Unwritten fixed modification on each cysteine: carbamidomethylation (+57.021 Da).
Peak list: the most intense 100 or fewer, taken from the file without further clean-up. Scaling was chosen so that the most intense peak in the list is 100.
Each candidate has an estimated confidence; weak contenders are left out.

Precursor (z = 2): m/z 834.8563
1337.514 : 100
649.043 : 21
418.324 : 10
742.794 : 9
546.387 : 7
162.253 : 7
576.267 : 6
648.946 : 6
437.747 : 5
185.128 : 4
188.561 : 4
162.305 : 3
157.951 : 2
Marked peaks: 1337.514 (y13) | 742.794 (y14^2) | 185.128 (b2)
Sequences that fit:
  LAFPGEGEGEM[Oxidation]EGDSK | 0.60
Precursor neutral mass: 1667.698 Da

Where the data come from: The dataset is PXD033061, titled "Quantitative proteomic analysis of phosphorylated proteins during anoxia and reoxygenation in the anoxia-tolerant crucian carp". The sample was obtained from Carassius carassius. The proteins were cleaved with trypsin. The instrument used was Q Exactive.